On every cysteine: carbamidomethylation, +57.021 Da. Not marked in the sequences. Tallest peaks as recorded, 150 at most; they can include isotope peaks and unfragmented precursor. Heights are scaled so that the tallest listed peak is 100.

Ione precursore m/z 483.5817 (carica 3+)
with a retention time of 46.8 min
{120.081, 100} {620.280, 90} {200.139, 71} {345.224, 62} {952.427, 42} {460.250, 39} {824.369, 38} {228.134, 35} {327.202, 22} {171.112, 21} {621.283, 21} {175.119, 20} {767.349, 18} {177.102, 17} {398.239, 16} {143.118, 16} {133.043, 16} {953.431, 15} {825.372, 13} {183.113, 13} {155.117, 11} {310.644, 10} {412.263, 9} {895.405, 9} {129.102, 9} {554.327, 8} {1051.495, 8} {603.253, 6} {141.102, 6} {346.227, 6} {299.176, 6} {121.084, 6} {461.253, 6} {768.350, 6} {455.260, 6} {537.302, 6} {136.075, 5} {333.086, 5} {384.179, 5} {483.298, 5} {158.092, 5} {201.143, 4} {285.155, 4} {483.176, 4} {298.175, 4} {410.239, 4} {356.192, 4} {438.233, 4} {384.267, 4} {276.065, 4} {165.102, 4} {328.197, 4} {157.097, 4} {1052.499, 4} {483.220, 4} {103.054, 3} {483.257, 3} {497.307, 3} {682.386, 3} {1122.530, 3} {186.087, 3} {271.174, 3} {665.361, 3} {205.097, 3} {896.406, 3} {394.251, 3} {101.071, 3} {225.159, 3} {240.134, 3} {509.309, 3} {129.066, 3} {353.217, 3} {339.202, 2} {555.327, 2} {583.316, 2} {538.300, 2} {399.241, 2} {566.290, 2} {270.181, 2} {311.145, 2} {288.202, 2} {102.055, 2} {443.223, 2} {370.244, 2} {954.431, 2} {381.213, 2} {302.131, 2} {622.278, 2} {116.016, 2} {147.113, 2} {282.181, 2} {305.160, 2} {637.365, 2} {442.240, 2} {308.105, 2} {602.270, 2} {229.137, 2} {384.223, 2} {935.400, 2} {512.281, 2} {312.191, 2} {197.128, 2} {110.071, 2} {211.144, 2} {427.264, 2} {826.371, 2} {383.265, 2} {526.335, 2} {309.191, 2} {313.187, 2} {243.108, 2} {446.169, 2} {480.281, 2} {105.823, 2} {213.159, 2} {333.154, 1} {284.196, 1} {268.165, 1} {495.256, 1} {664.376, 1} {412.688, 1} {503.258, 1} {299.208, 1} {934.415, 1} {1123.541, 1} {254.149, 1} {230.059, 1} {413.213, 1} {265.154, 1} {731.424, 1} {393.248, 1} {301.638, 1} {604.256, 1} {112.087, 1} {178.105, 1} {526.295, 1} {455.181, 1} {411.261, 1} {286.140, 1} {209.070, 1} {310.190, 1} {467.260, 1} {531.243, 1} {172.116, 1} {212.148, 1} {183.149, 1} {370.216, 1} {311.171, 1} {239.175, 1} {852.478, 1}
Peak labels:
y1 +R: 175.12
y2 +L: 288.20
y3 +G: 345.22
y4 +D: 460.25
y5 +C: 620.28
y5^2+: 310.64
y6 +F: 767.35
y6^2+: 384.18
y7 +G: 824.37
y7^2+: 412.69
y8 +A: 895.41
y9 +G: 952.43
y10 +V: 1051.50
y11 +A: 1122.53
b2 +NI: 228.13
b3 +V: 327.20
b4 +A: 398.24
b5 +V: 497.31
b6 +G: 554.33
b8 +AG: 682.39
y1-17: 158.09
y2-17: 271.17
y3-17: 328.20
y4-18: 442.24
y4-17: 443.22
y5-18: 602.27
y5-17: 603.25
y5-18^2+: 301.64
y5-17^2+: 302.13
y9-18: 934.42
y9-17: 935.40
b3-18: 309.19
b4-17: 381.21
b5-17: 480.28
b6-17: 537.30
b8-18: 664.38
b8-17: 665.36
a2: 200.14
a3: 299.21
a4: 370.24
a6: 526.34
internal-GA-28: 101.07
internal-GA: 129.07
internal-VG-28: 129.10
internal-VA-28: 143.12
internal-VG: 157.10
internal-VA: 171.11
internal-GF-28: 177.10
internal-GAG: 186.09
internal-GF: 205.10
internal-IV: 213.16
internal-VAV: 270.18
internal-CD: 276.07
internal-IVA: 284.20
internal-VGAG: 285.16
internal-DGL: 286.14
internal-FC: 308.11
internal-CDG: 333.09
internal-GAGF: 333.15
internal-IVAV: 383.27
internal-CDGL: 446.17
imm. R-17: 112.09
imm. F: 120.08
imm. C(cam): 133.04
imm. F isotope: 121.08
internal-VA isotope: 172.12
internal-GF-28 isotope: 178.11
a2 isotope: 201.14
b2 isotope: 229.14
y5^2+ isotope: 311.15
y3 isotope: 346.23
b4 isotope: 399.24
y4 isotope: 461.25
b6 isotope: 555.33
y5-17 isotope: 604.26
y5 isotope: 621.28
y6 isotope: 768.35
y7 isotope: 825.37
y7 2nd isotope: 826.37
y8 isotope: 896.41
y9 isotope: 953.43
y9 2nd isotope: 954.43
y10 isotope: 1052.50
y11 isotope: 1123.54
First choice: NIVAVGAGFCDGLR
P(correct): 99%
Formula: C62H101N19O19S | Theoretical neutral mass: 1447.7242 Da | Bonds covered: 12 of 13 | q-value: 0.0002 | Protein: Glycerol-3-phosphate dehydrogenase 1-like protein (GPD1L, Q8N335) | Position in protein: 207-220 | Taxon: Homo sapiens | Observed mass: 1447.723 Da | Order not shown by the fragments: N1-I2

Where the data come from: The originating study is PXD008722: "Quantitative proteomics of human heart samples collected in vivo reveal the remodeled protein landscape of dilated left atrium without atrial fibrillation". The biological source of the sample is Homo sapiens. Recorded for this sample: material: right atrium biopsy; clinical group: mitral valve regurgitation; fraction: 11. The digest was prepared with trypsin. Fragmentation by HCD; spectra measured on Q Exactive.